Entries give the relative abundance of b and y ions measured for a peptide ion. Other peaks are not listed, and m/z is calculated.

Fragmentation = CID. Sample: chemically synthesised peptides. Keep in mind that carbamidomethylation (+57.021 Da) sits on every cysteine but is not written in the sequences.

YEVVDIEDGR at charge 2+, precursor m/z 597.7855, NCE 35
[175.119,1] <y1>|[232.140,6] <y2>|[293.113,75] <b2>|[295.151,1] <y5^2>|[347.167,11] <y3>|
[352.664,1] <y6^2>|[392.182,42] <b3>|[402.198,1] <y7^2>|[451.733,6] <y8^2>|[476.210,30] <y4>|
[491.250,23] <b4>|[516.254,1] <y9^2>|[589.294,29] <y5>|[606.277,4] <b5>|[704.321,81] <y6>|
[719.361,14] <b6>|[803.389,82] <y7>|[848.404,6] <b7>|[902.458,100] <y8>|[963.431,5] <b8>|
[1020.452,1] <b9>|[1031.500,3] <y9>

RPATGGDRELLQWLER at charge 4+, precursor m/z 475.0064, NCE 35
[163.103,1] <b3^2>|[175.119,3] <y1>|[213.627,1] <b4^2>|[242.137,6] <b5^2>|[254.161,3] <b2>|
[270.648,1] <b6^2>|[271.144,1] <b8^3>|[304.162,29] <y2>|[314.158,1] <b9^3>|[325.198,1] <b3>|
[328.162,1] <b7^2>|[406.212,1] <b8^2>|[414.903,1] <y9^3>|[417.246,47] <y3>|[426.246,6] <b4>|
[453.246,1] <y10^3>|[483.267,1] <b5>|[527.275,51] <b10^2>|[540.289,1] <b6>|[543.801,1] <y8^2>|
[548.622,4] <y14^3>|[574.969,3] <b15^3>|[583.817,84] <b11^2>|[603.325,100] <y4>|[647.847,67] <b12^2>|
[655.316,2] <b7>|[679.365,1] <y10^2>|[707.875,2] <y11^2>|[731.383,14] <y5>|[736.386,4] <y12^2>|
[740.886,32] <b13^2>|[786.910,1] <y13^2>|[797.428,1] <b14^2>|[811.417,1] <b8>|[822.429,1] <y14^2>|
[844.468,1] <y6>|[861.950,1] <b15^2>|[940.460,1] <b9>|[1086.594,1] <y8>

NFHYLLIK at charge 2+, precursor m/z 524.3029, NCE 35
[243.686,2] <y4^2>|[260.197,1] <y2>|[281.624,1] <b4^2>|[325.218,1] <y5^2>|[393.747,3] <y6^2>|
[399.178,16] <b3>|[451.250,1] <b7^2>|[486.365,14] <y4>|[562.241,6] <b4>|[649.428,73] <y5>|
[675.325,10] <b5>|[786.487,100] <y6>|[788.409,29] <b6>|[901.493,29] <b7>|[933.556,1] <y7>

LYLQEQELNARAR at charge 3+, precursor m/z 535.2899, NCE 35
[175.119,1] <y1>|[201.632,1] <y3^2>|[237.151,1] <y4^2>|[246.156,1] <y2>|[277.155,12] <b2>|
[294.172,1] <y5^2>|[350.714,1] <y6^2>|[390.239,2] <b3>|[415.236,1] <y7^2>|[473.294,1] <y4>|
[479.265,5] <y8^2>|[518.297,1] <b4>|[543.786,8] <y9^2>|[607.815,26] <y10^2>|[647.340,2] <b5>|
[664.357,100] <y11^2>|[745.889,13] <y12^2>|[775.398,1] <b6>|[829.464,1] <y7>|[904.441,1] <b7>|
[957.522,1] <y8>|[1017.525,1] <b8>|[1131.568,1] <b9>

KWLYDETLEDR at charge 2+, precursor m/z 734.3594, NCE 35
[290.146,15] <y2>|[315.182,6] <b2>|[317.164,1] <y5^2>|[418.203,2] <b6^2>|[419.188,8] <y3>|
[428.266,10] <b3>|[439.199,1] <y7^2>|[525.269,1] <b8^2>|[532.273,8] <y4>|[577.272,1] <y9^2>|
[591.329,11] <b4>|[633.320,22] <y5>|[647.304,1] <b10^2>|[670.312,22] <y10^2>|[706.356,24] <b5>|
[762.363,47] <y6>|[835.398,7] <b6>|[877.390,49] <y7>|[936.446,4] <b7>|[1040.453,99] <y8>|
[1049.530,5] <b8>|[1153.537,100] <y9>|[1178.573,18] <b9>|[1293.600,15] <b10>|[1339.616,77] <y10>

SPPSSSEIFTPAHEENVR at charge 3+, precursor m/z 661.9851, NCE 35
[185.092,1] <b2>|[259.140,1] <y4^2>|[274.187,1] <y2>|[282.145,1] <b3>|[323.661,1] <y5^2>|
[369.177,1] <b4>|[388.230,1] <y3>|[392.191,1] <y6^2>|[456.209,1] <b5>|[476.236,4] <y8^2>|
[517.273,1] <y4>|[526.760,3] <y9^2>|[543.241,1] <b6>|[600.294,1] <y10^2>|[646.315,1] <y5>|
[721.357,2] <y12^2>|[734.341,1] <b14^2>|[764.873,4] <y13^2>|[783.374,1] <y6>|[785.368,1] <b8>|
[798.862,1] <b15^2>|[808.389,4] <y14^2>|[851.905,6] <y15^2>|[854.411,1] <y7>|[855.884,1] <b16^2>|
[900.432,100] <y16^2>|[905.418,1] <b17^2>|[932.436,1] <b9>|[951.464,3] <y8>|[1033.484,1] <b10>|
[1052.512,1] <y9>|[1130.536,1] <b11>|[1199.580,1] <y10>|[1201.573,1] <b12>|[1312.664,1] <y11>|
[1441.707,1] <y12>|[1528.739,1] <y13>